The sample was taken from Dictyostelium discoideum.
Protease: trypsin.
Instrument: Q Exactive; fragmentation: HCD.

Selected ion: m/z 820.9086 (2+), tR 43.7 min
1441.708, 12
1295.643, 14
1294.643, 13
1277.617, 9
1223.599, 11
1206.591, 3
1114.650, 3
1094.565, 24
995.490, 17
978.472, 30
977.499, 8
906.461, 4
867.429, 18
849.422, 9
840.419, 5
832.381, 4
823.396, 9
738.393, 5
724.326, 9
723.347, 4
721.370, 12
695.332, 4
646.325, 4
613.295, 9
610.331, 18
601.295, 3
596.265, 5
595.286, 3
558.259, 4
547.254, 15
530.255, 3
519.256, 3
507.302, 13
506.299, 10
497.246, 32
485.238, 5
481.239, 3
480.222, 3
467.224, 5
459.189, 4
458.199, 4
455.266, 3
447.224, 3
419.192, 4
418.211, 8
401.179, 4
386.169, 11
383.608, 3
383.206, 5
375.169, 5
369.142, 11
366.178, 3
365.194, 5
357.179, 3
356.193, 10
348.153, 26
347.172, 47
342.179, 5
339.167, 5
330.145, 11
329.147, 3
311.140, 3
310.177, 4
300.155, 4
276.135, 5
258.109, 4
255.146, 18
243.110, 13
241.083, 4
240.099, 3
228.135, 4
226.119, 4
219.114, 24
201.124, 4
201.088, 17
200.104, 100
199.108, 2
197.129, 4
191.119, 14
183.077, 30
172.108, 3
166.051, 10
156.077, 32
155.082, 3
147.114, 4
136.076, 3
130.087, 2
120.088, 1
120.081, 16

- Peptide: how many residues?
  Residues: 14.

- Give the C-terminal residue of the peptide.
  Residue: histidine (H).

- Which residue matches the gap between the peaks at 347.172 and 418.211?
  The peaks are 71.039 apart, matching alanine (A) with residue mass 71.037.

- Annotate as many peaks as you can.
  120.081 → immonium F
156.077 → y1
172.108 → a2
183.077 → b2-NH3
191.119 → int. FA-CO
200.104 → b2
201.088 → int. AE
219.114 → int. FA
228.135 → int. VQ
240.099 → int. QE-H2O
243.110 → int. NQ
255.146 → y2
258.109 → int. QE
276.135 → int. QF
300.155 → int. AEV
330.145 → b3-NH3
339.167 → int. EVQ-H2O
342.179 → int. NQV
347.172 → b3
348.153 → int. FAE
356.193 → int. QLN
357.179 → int. EVQ
365.194 → y3-H2O
366.178 → y3-NH3
383.206 → y3
386.169 → int. QEQ
401.179 → b4-NH3
418.211 → b4
447.224 → int. FAEV
455.266 → int. LNQV
480.222 → y4-NH3
485.238 → int. VQEQ
497.246 → y4
519.256 → a5
547.254 → b5
610.331 → y5
646.325 → b6
721.370 → y12++
738.393 → y6
849.422 → y7-H2O
867.429 → y7
978.472 → y8-NH3
995.490 → y8
1094.565 → y9
1206.591 → y10-NH3
1223.599 → y10
1277.617 → y11-NH3
1294.643 → y11
1295.643 → y11 isotope
1441.708 → y12

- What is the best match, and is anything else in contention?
  AQFAEVQEQLNQVH (prob. 99%)